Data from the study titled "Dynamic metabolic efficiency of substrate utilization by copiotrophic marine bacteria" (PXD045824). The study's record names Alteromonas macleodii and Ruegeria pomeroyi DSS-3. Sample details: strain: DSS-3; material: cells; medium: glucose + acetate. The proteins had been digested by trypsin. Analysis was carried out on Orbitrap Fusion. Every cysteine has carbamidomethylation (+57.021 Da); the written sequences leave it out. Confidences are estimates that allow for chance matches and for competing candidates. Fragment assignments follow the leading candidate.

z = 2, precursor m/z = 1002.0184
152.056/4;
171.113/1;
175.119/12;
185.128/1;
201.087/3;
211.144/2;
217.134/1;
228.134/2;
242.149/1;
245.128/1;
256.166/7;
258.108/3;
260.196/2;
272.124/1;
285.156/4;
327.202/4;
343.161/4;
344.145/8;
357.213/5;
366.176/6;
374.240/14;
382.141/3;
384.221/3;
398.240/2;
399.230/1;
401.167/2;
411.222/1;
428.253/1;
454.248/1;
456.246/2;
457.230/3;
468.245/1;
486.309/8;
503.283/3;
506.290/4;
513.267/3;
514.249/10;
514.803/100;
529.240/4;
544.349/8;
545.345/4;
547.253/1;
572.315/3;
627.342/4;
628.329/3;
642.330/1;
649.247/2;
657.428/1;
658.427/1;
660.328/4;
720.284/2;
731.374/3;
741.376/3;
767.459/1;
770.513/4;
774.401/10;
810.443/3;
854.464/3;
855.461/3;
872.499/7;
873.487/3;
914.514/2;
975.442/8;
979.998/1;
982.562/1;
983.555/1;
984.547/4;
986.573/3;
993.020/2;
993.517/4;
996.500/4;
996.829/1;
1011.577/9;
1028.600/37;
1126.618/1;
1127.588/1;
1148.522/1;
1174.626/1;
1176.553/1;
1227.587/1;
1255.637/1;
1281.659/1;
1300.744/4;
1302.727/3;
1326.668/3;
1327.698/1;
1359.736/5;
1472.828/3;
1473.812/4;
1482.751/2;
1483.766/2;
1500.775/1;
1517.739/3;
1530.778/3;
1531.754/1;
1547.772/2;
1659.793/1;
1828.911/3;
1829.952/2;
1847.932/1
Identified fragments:
- y1 +R, 175.119
- y4 +PLT, 486.309
- y9, 1028.600
- y9++, 514.803
- y10++ +D, 572.315
- y14++, 774.401
- b3 +AAI, 256.166
- b4 +A, 327.202
- b5 +E, 456.246
- b6 +G, 513.267
- b7 +F, 660.328
- b8 +A, 731.374
- b10 +ED, 975.442
- b15, 1517.739
- b18 +PLT, 1828.911
- y7-NH3, 767.459
- y8-NH3, 914.514
- y9-NH3, 1011.577
- y9-NH3++, 506.290
- y11-NH3, 1255.637
- y11-NH3++, 628.329
- y12-NH3, 1326.668
- y14-NH3, 1530.778
- b7-H2O, 642.330
- a5, 428.253
- precursor-H2O++, 993.020
- int. AI, 185.128
- int. AE, 201.087
- int. PL, 211.144
- int. PF-CO, 217.134
- int. PF, 245.128
- int. AEG, 258.108
- precursor-H2O++ iso1, 993.517
Likeliest peptide: AAIAEGFAEDPFAARPLTR
Confidence: 99%
PTMs: none
Formula: C90H139N25O27
Monoisotopic mass: 2002.0272 Da
Precursor error: -2.5 ppm
Bonds covered: 10 of 18
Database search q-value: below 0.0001
Precursor neutral mass: 2002.022 Da